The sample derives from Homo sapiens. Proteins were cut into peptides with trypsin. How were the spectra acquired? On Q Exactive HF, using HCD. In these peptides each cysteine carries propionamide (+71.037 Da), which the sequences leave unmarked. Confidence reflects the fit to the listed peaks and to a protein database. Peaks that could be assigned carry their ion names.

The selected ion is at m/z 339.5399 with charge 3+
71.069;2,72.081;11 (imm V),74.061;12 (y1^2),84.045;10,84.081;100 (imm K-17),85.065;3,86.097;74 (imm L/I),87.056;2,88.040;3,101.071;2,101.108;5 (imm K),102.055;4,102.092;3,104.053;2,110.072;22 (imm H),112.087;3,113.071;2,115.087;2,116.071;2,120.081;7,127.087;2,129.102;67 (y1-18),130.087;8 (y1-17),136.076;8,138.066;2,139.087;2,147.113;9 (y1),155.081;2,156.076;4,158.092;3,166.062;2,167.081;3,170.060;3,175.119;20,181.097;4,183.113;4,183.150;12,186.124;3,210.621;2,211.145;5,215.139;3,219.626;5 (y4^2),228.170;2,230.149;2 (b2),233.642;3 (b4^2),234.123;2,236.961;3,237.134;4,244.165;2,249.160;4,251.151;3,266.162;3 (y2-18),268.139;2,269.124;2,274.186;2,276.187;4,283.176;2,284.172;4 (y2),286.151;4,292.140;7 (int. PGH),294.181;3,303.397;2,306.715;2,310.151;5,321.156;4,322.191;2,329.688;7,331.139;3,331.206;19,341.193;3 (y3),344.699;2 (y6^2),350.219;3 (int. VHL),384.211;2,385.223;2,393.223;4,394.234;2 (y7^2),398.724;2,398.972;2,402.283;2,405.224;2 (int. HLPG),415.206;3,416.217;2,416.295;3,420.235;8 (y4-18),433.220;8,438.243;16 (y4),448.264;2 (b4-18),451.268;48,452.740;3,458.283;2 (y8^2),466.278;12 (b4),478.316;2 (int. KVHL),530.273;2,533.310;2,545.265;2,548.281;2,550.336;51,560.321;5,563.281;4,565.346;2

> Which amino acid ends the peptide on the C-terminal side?
Lysine, i.e. K.

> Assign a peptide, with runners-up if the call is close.
TKVHLPGHK
Estimated confidence: near certain
Other candidates: none in contention

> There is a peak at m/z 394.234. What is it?
The signal at m/z 394.234 corresponds to y7^2, namely the last 7 residues (VHLPGHK), charge 2+.

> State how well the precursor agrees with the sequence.
Theoretical m/z 339.5382; mass error +5.1 ppm.

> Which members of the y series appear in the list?
y1, y2, y3, y4, y6, y7 and y8.

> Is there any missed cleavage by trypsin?
1, namely after K2.